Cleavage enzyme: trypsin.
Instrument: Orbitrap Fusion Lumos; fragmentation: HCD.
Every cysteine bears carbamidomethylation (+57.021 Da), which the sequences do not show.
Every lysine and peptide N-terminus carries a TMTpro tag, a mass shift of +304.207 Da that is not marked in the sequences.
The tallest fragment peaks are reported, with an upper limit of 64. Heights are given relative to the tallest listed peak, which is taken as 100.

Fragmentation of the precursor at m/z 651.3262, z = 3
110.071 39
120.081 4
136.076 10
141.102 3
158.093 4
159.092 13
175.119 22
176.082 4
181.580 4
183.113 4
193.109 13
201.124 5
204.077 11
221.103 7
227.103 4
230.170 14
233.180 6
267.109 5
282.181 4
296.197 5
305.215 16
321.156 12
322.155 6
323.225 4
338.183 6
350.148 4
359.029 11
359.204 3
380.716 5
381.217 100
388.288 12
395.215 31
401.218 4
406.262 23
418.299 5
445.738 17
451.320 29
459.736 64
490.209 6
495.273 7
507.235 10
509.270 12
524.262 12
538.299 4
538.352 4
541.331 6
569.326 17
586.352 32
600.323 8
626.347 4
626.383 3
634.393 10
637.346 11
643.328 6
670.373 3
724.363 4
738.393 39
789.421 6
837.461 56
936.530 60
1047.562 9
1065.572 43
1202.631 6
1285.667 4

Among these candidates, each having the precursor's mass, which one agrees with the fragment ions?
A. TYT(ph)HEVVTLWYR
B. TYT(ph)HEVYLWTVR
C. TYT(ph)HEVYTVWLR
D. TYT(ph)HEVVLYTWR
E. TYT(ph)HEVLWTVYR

A - TYT(ph)HEVVTLWYR. Per candidate, the matched b and y ions number 11 for A, 7 for B, 7 for C, 8 for D and 9 for E.

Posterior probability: 0.99
Fragment matches:
110.071  immonium H
136.076  immonium Y
158.093  y(1)-NH3
159.092  immonium W
175.119  y(1)
183.113  internal VT-H2O
201.124  internal VT
267.109  internal HE
305.215  cleaved tag
321.156  y(2)-NH3
322.155  internal WY-CO
338.183  y(2)
350.148  internal WY
395.215  b(4)-H3PO4++
401.218  internal TLW
406.262  b(1)
459.736  b(5)-H3PO4++
507.235  y(3)-NH3
509.270  b(6)-H3PO4++
524.262  y(3)
541.331  a(2)
569.326  b(2)
637.346  y(4)
738.393  y(5)
789.421  b(4)-H3PO4
837.461  y(6)
936.530  y(7)
1047.562  y(8)-H2O
1065.572  y(8)
1202.631  y(9)
1285.667  y(10)-H3PO4